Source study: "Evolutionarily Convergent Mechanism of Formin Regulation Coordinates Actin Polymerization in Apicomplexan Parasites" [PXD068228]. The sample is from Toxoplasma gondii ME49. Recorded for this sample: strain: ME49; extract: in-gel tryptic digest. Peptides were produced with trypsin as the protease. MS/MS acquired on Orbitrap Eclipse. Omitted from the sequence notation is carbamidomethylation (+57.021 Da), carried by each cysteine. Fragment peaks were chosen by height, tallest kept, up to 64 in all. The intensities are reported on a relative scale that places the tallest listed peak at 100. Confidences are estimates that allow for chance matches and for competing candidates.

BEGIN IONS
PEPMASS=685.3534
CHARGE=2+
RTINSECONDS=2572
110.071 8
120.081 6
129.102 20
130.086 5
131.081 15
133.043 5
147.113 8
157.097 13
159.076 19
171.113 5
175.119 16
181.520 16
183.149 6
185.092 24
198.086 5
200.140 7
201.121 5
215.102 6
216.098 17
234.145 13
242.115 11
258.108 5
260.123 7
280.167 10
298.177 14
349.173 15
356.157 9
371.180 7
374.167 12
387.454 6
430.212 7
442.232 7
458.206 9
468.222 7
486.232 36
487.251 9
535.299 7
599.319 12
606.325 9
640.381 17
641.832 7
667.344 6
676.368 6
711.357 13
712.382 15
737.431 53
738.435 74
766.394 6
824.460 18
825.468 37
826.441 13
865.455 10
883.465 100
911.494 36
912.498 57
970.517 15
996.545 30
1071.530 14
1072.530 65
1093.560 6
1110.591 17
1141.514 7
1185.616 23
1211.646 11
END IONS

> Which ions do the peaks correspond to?
147.113 [y1 +K], 234.145 [y2 +S], 349.173 [y3 +D], 486.232 [y4 +H], 599.319 [y5 +L], 826.441 [y7 +NL], 883.465 [y8 +G], 442.232 [y8(2+)], 996.545 [y9 +I], 1110.591 [y10 +N], 1211.646 [y11 +T], 606.325 [y11(2+)], 641.832 [y12(2+) +A], 159.076 [b2 +SA], 260.123 [b3 +T], 374.167 [b4 +N], 487.251 [b5 +I], 129.102 [y1-18], 130.086 [y1-17], 468.222 [y4-18], 865.455 [y8-18], 1093.560 [y10-17], 242.115 [b3-18], 356.157 [b4-18], 131.081 [a2], 110.071 [immonium H]

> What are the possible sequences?
SATNIGNLLHDSK - 90%
Likely also present: SPLCSSPPPSLAR [z=2] - 175.119 [y1], 185.092 [b2], 298.177 [b3], 458.206 [b4], 640.381 [y6], 737.431 [y7], 824.460 [y8], 911.494 [y9], 1071.530 [y10]